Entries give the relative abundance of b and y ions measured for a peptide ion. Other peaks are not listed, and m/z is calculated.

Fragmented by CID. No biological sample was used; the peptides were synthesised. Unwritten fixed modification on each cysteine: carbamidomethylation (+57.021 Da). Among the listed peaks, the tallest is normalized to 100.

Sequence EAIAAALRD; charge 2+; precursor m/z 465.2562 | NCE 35
mz:134.045 ab:4 [y1]
mz:201.087 ab:9 [b2]
mz:273.156 ab:3 [y5²⁺]
mz:290.146 ab:17 [y2]
mz:308.674 ab:2 [y6²⁺]
mz:314.171 ab:9 [b3]
mz:365.216 ab:13 [y7²⁺]
mz:385.208 ab:30 [b4]
mz:398.737 ab:63 [b8²⁺]
mz:400.735 ab:5 [y8²⁺]
mz:403.230 ab:47 [y3]
mz:456.245 ab:100 [b5]
mz:474.267 ab:76 [y4]
mz:527.282 ab:9 [b6]
mz:545.304 ab:39 [y5]
mz:616.341 ab:40 [y6]
mz:640.366 ab:7 [b7]
mz:729.425 ab:6 [y7]
mz:796.468 ab:9 [b8]

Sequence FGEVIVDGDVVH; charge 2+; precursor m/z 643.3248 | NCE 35
mz:205.097 ab:6 [b2]
mz:255.145 ab:4 [y2]
mz:334.140 ab:22 [b3]
mz:354.214 ab:4 [y3]
mz:370.682 ab:1 [y7²⁺]
mz:427.224 ab:2 [y8²⁺]
mz:433.208 ab:32 [b4]
mz:469.241 ab:7 [y4]
mz:476.759 ab:2 [y9²⁺]
mz:526.262 ab:33 [y5]
mz:541.280 ab:6 [y10²⁺]
mz:546.292 ab:42 [b5]
mz:569.791 ab:10 [y11²⁺]
mz:740.357 ab:100 [y7]
mz:760.388 ab:19 [b7]
mz:817.409 ab:11 [b8]
mz:853.441 ab:76 [y8]
mz:932.436 ab:4 [b9]
mz:952.510 ab:18 [y9]
mz:1031.504 ab:2 [b10]
mz:1081.552 ab:2 [y10]
mz:1130.573 ab:4 [b11]
mz:1138.574 ab:3 [y11]

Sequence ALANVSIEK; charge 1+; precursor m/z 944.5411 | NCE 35
mz:276.155 ab:2 [y2]
mz:370.208 ab:7 [b4]
mz:389.239 ab:15 [y3]
mz:469.277 ab:28 [b5]
mz:476.271 ab:100 [y4]
mz:556.309 ab:23 [b6]
mz:575.340 ab:37 [y5]
mz:669.393 ab:26 [b7]
mz:689.383 ab:41 [y6]
mz:760.420 ab:46 [y7]
mz:798.436 ab:44 [b8]
mz:873.504 ab:5 [y8]

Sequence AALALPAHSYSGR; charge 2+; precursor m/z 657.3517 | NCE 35
mz:256.166 ab:8 [b3]
mz:327.203 ab:16 [b4]
mz:353.667 ab:2 [y6²⁺]
mz:437.712 ab:11 [y8²⁺]
mz:440.287 ab:10 [b5]
mz:482.236 ab:2 [y4]
mz:494.254 ab:10 [y9²⁺]
mz:529.773 ab:6 [y10²⁺]
mz:537.340 ab:1 [b6]
mz:569.268 ab:6 [y5]
mz:570.296 ab:2 [b12²⁺]
mz:586.315 ab:11 [y11²⁺]
mz:608.377 ab:2 [b7]
mz:621.833 ab:3 [y12²⁺]
mz:706.327 ab:4 [y6]
mz:745.436 ab:3 [b8]
mz:777.364 ab:3 [y7]
mz:874.417 ab:100 [y8]
mz:987.501 ab:9 [y9]
mz:1058.538 ab:4 [y10]
mz:1139.584 ab:1 [b12]

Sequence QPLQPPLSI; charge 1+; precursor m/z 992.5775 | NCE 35
mz:429.271 ab:4 [y4]
mz:467.261 ab:4 [b4]
mz:526.324 ab:100 [y5]
mz:654.382 ab:4 [y6]
mz:767.466 ab:4 [y7]
mz:774.451 ab:3 [b7]
mz:861.483 ab:7 [b8]
mz:864.519 ab:2 [y8]

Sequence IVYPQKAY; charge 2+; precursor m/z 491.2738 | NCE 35
mz:182.081 ab:14 [y1]
mz:213.160 ab:40 [b2]
mz:253.118 ab:3 [y2]
mz:303.666 ab:2 [y5²⁺]
mz:376.223 ab:32 [b3]
mz:381.213 ab:1 [y3]
mz:385.198 ab:67 [y6²⁺]
mz:400.737 ab:8 [b7²⁺]
mz:434.732 ab:1 [y7²⁺]
mz:473.276 ab:10 [b4]
mz:509.272 ab:2 [y4]
mz:601.334 ab:1 [b5]
mz:606.325 ab:75 [y5]
mz:729.429 ab:3 [b6]
mz:769.388 ab:100 [y6]
mz:800.466 ab:23 [b7]
mz:868.456 ab:3 [y7]